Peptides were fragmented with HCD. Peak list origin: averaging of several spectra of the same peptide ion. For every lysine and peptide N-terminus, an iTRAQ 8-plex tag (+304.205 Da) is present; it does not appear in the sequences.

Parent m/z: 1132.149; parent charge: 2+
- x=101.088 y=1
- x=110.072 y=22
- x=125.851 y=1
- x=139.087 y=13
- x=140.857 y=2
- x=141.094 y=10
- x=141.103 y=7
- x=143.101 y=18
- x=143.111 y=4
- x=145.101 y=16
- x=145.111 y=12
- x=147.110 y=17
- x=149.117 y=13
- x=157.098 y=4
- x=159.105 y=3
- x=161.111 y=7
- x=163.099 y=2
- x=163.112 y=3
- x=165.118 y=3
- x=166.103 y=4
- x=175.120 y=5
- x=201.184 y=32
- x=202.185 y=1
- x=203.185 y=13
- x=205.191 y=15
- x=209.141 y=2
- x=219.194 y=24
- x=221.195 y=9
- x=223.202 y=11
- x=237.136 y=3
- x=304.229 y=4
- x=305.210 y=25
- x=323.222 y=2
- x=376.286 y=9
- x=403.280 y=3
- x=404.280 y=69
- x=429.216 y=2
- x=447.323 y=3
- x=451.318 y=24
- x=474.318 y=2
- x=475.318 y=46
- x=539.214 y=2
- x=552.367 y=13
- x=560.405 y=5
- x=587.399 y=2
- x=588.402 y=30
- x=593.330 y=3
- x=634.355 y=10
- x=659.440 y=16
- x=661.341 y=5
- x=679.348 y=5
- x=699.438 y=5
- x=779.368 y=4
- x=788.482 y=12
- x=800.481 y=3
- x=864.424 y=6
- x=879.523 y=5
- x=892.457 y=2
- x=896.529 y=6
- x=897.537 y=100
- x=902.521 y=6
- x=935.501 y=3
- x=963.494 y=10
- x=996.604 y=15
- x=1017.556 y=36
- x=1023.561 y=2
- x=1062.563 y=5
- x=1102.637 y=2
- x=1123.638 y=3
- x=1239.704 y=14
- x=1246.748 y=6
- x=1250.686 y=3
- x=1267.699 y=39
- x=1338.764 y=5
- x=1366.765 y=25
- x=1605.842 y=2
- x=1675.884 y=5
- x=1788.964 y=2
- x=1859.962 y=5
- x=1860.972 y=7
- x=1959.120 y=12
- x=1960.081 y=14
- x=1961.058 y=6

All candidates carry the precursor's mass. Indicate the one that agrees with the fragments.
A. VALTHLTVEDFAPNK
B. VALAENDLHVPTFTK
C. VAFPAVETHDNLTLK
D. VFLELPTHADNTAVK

Option: B; peptide: VALAENDLHVPTFTK. Matching b and y ions: 7 for A, 19 for B, 5 for C and 4 for D.

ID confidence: confident
Fragment annotation: 897.537 y5; 404.280 b1; 475.318 b2; 1267.699 b9; 1017.556 b7; 588.402 b3; 305.210 intact tag; 1366.765 b10; 451.318 y1; 110.072 imm H; 659.440 b4; 996.604 y6; 1239.704 a9; 552.367 y2; 788.482 b5; 634.355 b9++; 376.286 a1; 902.521 b6; 1246.748 y8; 699.438 y3; 1338.764 a10; 560.405 a3; 1675.884 y12; 879.523 y5-H2O; 800.481 y4; 447.323 a2; 1123.638 p-NH3++; 237.136 int. HV; 1788.964 y13; 209.141 int. HV-CO